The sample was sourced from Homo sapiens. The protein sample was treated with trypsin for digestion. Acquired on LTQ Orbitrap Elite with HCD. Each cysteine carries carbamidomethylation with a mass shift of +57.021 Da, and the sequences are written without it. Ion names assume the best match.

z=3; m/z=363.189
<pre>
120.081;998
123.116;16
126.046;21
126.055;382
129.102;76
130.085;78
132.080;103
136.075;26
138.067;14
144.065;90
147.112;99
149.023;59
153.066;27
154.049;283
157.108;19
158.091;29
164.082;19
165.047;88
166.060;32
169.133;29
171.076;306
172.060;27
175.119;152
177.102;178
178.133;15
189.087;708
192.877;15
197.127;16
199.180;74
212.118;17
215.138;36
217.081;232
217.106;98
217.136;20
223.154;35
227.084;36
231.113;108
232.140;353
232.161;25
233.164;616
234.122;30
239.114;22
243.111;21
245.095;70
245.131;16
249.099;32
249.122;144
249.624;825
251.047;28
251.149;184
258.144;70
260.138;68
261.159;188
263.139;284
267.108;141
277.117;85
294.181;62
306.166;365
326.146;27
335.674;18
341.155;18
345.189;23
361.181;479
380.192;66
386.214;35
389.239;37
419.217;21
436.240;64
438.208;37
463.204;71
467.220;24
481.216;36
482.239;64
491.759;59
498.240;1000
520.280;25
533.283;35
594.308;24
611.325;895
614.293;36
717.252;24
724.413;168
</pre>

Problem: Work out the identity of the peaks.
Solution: 175.119 -> y1 +R; 232.140 -> y2 +G; 361.181 -> y3 +E; 498.240 -> y4 +H; 249.624 -> y4^2+; 611.325 -> y5 +L; 306.166 -> y5^2+; 724.413 -> y6 +L; 436.240 -> y7^2+ +F; 217.081 -> b2 +SE; 157.108 -> y1-18; 158.091 -> y1-17; 481.216 -> y4-17; 491.759 -> y8-18^2+; 189.087 -> a2; 223.154 -> internal LH-28; 233.164 -> internal FL-28; 239.114 -> internal HE-28; 249.099 -> internal HE-18; 249.122 -> internal EF-28; 251.149 -> internal LH; 261.159 -> internal FL; 267.108 -> internal HE; 277.117 -> internal EF; 380.192 -> internal LHE; 120.081 -> Imm-F

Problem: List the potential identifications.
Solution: SEFLLHEGR [99%]

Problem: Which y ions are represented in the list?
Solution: y1, y2, y3, y4, y5, y6 and y7.